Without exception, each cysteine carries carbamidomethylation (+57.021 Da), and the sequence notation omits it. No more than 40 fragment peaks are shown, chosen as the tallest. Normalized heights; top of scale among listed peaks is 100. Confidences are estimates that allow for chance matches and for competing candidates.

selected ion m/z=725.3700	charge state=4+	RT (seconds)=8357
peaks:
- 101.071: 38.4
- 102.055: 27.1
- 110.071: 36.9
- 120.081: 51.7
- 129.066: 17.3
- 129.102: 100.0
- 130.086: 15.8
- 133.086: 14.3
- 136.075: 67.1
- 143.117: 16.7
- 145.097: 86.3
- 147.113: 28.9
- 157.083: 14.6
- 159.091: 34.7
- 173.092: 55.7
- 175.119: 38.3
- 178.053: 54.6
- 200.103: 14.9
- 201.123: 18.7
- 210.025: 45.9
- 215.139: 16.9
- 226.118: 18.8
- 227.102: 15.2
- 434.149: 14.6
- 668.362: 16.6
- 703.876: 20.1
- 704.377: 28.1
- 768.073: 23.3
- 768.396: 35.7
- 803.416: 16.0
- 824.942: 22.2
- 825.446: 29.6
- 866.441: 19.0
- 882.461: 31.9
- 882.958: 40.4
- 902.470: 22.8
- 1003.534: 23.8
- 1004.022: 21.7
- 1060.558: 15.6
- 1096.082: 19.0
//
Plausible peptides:
  TAEDYQALNKDIEAQLQHAGLREAGR isolated at M+1 0.75
  TAEDYQALN[+0.9840]KDIEAQLQHAGLREAGR 0.15
From protein: GDH/6PGL endoplasmic bifunctional protein (H6PD, O95479)
Peak labels, taking the likeliest candidate: a_2 = 145.097; Imm-Y = 136.075; b_2 = 173.092; y_16^2 13C = 882.958; Imm-Q = 101.071; y_1 = 175.119; Imm-H = 110.071; y_14^2 = 768.396; y_16^2 = 882.461; y_15^2 13C = 825.446; y_13^2 13C = 704.377; Imm-E = 102.055; y_18^2 = 1003.534; y_15^2 = 824.942; y_13^2 = 703.876; y_12^2 = 668.362

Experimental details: Sampled organism(s): Homo sapiens. The sample: material: peripheral blood mononuclear cells; treatment: inflammatory stimulation plus dexamethasone; extract: cytoplasmic proteins. Digested with trypsin. Fragment ions were generated by HCD.